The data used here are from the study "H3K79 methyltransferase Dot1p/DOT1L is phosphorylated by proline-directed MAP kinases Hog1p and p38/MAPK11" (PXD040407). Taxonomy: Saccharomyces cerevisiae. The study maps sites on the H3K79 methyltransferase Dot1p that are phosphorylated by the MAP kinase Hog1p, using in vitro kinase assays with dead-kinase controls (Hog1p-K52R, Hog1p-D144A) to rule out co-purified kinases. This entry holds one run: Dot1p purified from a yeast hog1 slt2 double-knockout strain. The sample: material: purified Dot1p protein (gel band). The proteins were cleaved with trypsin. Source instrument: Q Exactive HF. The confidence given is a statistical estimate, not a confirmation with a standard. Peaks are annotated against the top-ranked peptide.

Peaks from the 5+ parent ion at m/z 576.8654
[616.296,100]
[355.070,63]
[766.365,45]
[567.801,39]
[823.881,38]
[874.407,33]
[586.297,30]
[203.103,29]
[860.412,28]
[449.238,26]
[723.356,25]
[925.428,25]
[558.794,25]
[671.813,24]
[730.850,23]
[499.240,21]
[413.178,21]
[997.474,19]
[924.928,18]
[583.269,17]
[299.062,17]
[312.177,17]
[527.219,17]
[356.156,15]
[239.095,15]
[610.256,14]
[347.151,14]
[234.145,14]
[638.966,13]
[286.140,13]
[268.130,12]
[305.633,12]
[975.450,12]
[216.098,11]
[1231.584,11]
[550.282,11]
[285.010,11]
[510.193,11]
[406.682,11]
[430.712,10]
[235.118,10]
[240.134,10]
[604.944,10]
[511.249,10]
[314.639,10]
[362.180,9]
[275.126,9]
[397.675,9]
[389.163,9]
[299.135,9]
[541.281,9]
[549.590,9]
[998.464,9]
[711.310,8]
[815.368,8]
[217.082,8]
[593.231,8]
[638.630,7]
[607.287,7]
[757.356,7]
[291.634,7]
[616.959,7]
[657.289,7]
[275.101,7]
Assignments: 616.296 (y9++), 766.365 (y12++), 823.881 (y13++), 874.407 (y14++), 586.297 (y4), 203.103 (int(TT)), 860.412 (y6), 449.238 (y3), 723.356 (y5), 925.428 (y15++ iso1), 671.813 (y10-NH3++), 730.850 (y11++), 499.240 (y7++), 413.178 (b4), 997.474 (y7), 924.928 (y15++), 583.269 (y14+++), 312.177 (y2), 527.219 (b5), 610.256 (b6-H2O), 975.450 (y16++), 216.098 (int(NT)), 1231.584 (y9), 510.193 (b5-NH3), 430.712 (y6++), 235.118 (int(PH)), 511.249 (y12+++), 362.180 (y5++), 275.126 (int(HH)), 299.135 (b3), 549.590 (y13+++), 711.310 (b7-H2O), 815.368 (y13-NH3++), 217.082 (int(TD)), 757.356 (y12-H2O++), 616.959 (y15+++)
Call: PSNNNTTTTTTTDATQPHHHHHHHR (99%)
Mods: none
Elemental formula: C117H174N46O41
Mass error: -1.3 ppm
Matched intensity: 65%
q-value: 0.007
From protein: Increased sodium tolerance protein 2 (IST2, P38250)
Organism: Saccharomyces cerevisiae
Observed mass: 2879.291 Da
Order not fixed by the main ion series: P1-N3, T15-Q16, P17-H18, H24-R25